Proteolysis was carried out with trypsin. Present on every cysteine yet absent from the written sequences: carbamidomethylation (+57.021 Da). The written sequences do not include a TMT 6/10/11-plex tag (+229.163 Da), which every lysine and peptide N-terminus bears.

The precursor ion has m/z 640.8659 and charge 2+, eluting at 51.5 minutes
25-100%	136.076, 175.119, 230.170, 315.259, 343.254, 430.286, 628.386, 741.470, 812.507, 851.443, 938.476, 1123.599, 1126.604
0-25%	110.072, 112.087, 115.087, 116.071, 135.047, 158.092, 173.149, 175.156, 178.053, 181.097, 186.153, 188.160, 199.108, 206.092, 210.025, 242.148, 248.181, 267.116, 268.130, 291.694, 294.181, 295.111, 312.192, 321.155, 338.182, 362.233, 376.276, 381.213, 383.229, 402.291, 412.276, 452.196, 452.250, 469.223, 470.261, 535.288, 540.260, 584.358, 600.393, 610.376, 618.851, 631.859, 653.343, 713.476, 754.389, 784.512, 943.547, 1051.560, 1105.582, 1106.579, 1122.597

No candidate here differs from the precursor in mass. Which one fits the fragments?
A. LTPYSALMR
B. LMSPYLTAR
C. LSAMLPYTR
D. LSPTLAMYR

D - LSPTLAMYR. A count of matched b and y ions gives 3 for A, 3 for B, 5 for C and 14 for D.

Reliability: confident
Annotation: 112.09 -> R-NH3 immonium, 136.08 -> Y immonium, 158.09 -> y(1)-NH3, 175.12 -> y(1), 181.10 -> PT-H2O internal, 199.11 -> PT internal, 230.17 -> tag ion, 267.12 -> MY-CO internal, 294.18 -> PTL-H2O internal, 295.11 -> MY internal, 312.19 -> PTL internal, 315.26 -> a(1), 321.16 -> y(2)-NH3, 338.18 -> y(2), 343.25 -> b(1), 383.23 -> PTLA internal, 402.29 -> a(2), 412.28 -> b(2)-H2O, 430.29 -> b(2), 452.20 -> y(3)-NH3, 469.22 -> y(3), 540.26 -> y(4), 600.39 -> a(4), 610.38 -> b(4)-H2O, 628.39 -> b(4), 631.86 -> prec-H2O++, 653.34 -> y(5), 713.48 -> a(5), 741.47 -> b(5), 754.39 -> y(6), 784.51 -> a(6), 812.51 -> b(6), 851.44 -> y(7), 938.48 -> y(8), 943.55 -> b(7)